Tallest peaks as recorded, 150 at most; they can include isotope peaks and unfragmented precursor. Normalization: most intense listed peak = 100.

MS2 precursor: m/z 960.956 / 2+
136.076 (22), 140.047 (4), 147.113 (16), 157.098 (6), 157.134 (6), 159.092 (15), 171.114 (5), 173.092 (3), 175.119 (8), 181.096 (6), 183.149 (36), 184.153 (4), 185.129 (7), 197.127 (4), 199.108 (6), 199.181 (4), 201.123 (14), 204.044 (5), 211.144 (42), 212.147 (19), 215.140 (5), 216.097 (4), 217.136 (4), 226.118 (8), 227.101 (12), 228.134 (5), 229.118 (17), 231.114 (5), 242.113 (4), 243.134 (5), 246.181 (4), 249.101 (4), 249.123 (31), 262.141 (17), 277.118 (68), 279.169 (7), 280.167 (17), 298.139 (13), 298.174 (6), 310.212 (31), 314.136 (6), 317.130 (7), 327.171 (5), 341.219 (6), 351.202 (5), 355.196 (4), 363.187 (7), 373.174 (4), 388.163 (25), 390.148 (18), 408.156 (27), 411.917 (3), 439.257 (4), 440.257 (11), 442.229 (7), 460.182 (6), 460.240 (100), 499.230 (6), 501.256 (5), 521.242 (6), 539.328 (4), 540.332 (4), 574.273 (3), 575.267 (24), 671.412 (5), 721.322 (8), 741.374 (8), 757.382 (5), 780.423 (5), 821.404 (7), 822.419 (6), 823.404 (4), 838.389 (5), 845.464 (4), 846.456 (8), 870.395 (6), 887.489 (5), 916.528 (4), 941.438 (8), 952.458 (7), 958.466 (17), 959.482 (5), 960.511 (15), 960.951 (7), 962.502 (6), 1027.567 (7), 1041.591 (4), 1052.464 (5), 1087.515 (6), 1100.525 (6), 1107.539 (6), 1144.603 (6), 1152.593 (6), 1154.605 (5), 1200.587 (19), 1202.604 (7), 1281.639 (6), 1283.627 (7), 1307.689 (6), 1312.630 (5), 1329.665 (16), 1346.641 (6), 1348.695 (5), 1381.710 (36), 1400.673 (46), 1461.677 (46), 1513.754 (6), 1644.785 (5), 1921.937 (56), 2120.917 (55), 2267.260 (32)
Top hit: EFMLAEIEHFVDPTDK
Match probability: 0.95
Close rivals: FEMLAEIEHFVDPTDK [0.05]
The order of two neighbouring residues is in doubt.
Share of listed intensity explained: 43%
Bond coverage: 12 of 15
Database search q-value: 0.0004
Protein match: Glycine--tRNA ligase (NEMVEDRAFT_v1g162025, A7RRU7)
Residues the ladder does not order: E1-F2, A5-E6, F10-V11
Assignments, taking the likeliest candidate: y1+ = 147.113; internal-LA-CO = 157.134; internal-PT-CO = 171.114; internal-PT-H2O = 181.096; internal-LA = 185.129; internal-PT = 199.108; internal-EI-CO = 215.140; internal-EI = 243.134; a2+ = 249.123; y2+ = 262.141; b2+ = 277.118; internal-DPT = 314.136; y3+ = 363.187; b3-H2O+ = 390.148; b3+ = 408.156; y4-H2O+ = 442.229; y4+ = 460.240; internal-HFVD = 499.230; b4+ = 521.242; b5-H2O+ = 574.273; y5+ = 575.267; b6+ = 721.322; y13++ = 757.382; y7+ = 821.404; y8-NH3+ = 941.438; parent-NH3++ = 952.458; y8+ = 958.466; parent++ = 960.951; y9+ = 1087.515; b9+ = 1100.525; y10+ = 1200.587; b11+ = 1346.641; y12+ = 1400.673; b12+ = 1461.677; y13+ = 1513.754; y14+ = 1644.785

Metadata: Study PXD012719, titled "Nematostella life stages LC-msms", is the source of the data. Species sampled: Nematostella vectensis. Protein cleavage by trypsin. The instrument was Q Exactive. Multiply charged fragments may be listed at their singly charged m/z, since the data were charge-deconvoluted.